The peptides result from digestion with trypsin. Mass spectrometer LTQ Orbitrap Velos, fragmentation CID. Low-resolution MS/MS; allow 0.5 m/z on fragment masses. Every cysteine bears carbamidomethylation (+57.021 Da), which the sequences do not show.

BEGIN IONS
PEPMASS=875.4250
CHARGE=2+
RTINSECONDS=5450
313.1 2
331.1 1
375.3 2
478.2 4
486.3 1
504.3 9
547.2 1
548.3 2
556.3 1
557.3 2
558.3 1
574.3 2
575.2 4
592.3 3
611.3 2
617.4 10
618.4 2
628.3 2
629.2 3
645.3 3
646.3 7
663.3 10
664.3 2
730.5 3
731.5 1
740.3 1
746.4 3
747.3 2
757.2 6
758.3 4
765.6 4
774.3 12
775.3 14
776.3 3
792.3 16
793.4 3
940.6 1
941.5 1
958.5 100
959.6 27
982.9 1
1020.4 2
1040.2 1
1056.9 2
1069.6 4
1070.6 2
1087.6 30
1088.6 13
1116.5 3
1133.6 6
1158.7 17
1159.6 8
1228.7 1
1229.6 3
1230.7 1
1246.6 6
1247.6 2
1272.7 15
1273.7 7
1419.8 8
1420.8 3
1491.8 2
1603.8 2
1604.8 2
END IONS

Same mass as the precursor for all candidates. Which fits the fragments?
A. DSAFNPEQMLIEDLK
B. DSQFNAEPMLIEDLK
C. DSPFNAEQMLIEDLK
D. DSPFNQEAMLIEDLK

B, namely DSQFNAEPMLIEDLK. The b and y ion matches total 9 for A, 19 for B, 9 for C and 9 for D.

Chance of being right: 0.99
Annotation:
ion	m/z
y8	958.5
y9	1087.6
y8 iso1	959.6
y10	1158.7
b7	792.3
y11	1272.7
b7-NH3	775.3
y9 iso1	1088.6
b7-H2O	774.3
y5	617.4
b6	663.3
y4	504.3
y12	1419.8
y10 iso1	1159.6
b6-NH3	646.3
y11 iso1	1273.7
b11	1246.6
b10	1133.6
b4	478.2
y13-H2O++	765.6
y9-H2O	1069.6
b5-NH3	575.2
y6	730.5
b7 iso1	793.4
b10-NH3	1116.5
y12 iso1	1420.8
b11-NH3	1229.6
b6-H2O	645.3
b5	592.3
b7-NH3 iso1	776.3
y5 iso1	618.4
b11 iso1	1247.6
b9	1020.4
b3-H2O	313.1
b5-H2O	574.3
b6 iso1	664.3
b14 iso1	1604.8
b14	1603.8
y3	375.3
b3	331.1
b11-NH3 iso1	1230.7
y6 iso1	731.5